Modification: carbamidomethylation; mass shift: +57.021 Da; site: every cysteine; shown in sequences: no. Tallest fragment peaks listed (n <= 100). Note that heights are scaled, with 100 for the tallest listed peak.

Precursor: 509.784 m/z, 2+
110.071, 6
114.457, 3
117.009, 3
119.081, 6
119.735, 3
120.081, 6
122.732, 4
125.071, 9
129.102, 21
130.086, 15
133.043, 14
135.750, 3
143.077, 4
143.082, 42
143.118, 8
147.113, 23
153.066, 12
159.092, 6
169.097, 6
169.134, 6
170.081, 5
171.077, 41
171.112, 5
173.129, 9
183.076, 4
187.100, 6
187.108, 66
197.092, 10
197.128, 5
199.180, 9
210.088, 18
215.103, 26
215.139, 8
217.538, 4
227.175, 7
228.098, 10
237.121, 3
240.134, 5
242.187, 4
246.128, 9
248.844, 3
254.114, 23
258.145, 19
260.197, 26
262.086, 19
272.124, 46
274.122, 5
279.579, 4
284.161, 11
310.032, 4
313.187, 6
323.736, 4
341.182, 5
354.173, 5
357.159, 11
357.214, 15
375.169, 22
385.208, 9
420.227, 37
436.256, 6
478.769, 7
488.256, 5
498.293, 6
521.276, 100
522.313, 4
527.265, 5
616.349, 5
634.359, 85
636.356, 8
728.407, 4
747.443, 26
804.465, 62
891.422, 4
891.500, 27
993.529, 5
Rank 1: [+26.0157]-TSGLITCLK
Match probability: 85%
PTMs: an acetaldehyde adduct on the N-terminus; Measured neutral mass: 1017.553 Da
Annotated peaks: 129.10 (y1-18), 130.09 (y1-17), 133.04 (immonium C(cam)), 143.12 (int. GL-28), 147.11 (y1), 171.11 (int. GL), 187.11 (a2), 197.09 (b2-18), 197.13 (int. IT-18), 199.18 (int. LI-28), 215.10 (b2), 215.14 (int. IT), 227.18 (int. LI), 240.13 (int. SGL-18), 242.19 (y2-18), 246.13 (int. CL-28), 254.11 (b3-18), 258.15 (int. SGL), 260.20 (y2), 262.09 (int. TC), 272.12 (b3), 274.12 (int. CL), 357.16 (int. ITC-18), 357.21 (a4), 375.17 (int. ITC), 385.21 (b4), 420.23 (y3), 488.26 (int. LITC), 498.29 (b5), 521.28 (y4), 616.35 (y5-18), 634.36 (y5), 747.44 (y6), 804.47 (y7), 891.50 (y8)

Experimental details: Enzymatic digestion was performed using trypsin. Note that the instrument was Q Exactive.